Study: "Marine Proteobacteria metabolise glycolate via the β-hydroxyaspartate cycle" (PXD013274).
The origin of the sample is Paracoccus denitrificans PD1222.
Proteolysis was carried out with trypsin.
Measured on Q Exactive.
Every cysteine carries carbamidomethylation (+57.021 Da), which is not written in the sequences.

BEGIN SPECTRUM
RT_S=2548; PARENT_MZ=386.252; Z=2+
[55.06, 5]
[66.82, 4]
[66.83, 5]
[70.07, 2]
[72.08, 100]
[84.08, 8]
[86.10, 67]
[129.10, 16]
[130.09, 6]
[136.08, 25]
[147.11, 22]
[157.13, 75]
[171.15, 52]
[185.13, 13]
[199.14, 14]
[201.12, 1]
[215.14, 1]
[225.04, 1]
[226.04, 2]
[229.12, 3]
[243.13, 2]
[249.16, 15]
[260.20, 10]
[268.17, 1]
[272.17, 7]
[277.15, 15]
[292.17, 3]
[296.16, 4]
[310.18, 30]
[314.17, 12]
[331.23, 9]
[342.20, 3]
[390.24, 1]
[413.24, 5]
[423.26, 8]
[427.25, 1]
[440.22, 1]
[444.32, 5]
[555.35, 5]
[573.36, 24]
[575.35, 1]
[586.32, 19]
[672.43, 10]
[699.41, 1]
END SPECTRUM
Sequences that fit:
- VVEIAIK | 0.99
Chemical formula: C36H66N8O10; Calculated mass: 770.4902 Da; Explained intensity: 82%; Protein: 2-isopropylmalate synthase (leuA, A1B9A2); Residues: 155-161; Protein's organism: Paracoccus denitrificans; Precursor neutral mass: 770.489 Da
Peak annotations: {"imm V": 72.08, "int. IA-CO": 157.13, "imm L/I": 86.10, "a2": 171.15, "b3-H2O": 310.18, "y5": 573.36, "y1": 147.11, "y1-H2O": 129.10, "b2": 199.14, "int. IA": 185.13, "int. EIA": 314.17, "y2": 260.20, "y6": 672.43, "y3": 331.23, "imm K-NH3": 84.08, "b4-H2O": 423.26, "y1-NH3": 130.09, "y4": 444.32, "int. VEIA": 413.24, "y5-H2O": 555.35, "int. EIA-H2O": 296.16, "int. VEI": 342.20, "int. VE": 229.12, "int. EI": 243.13, "int. EI-CO": 215.14, "int. VE-CO": 201.12, "int. EIAI": 427.25}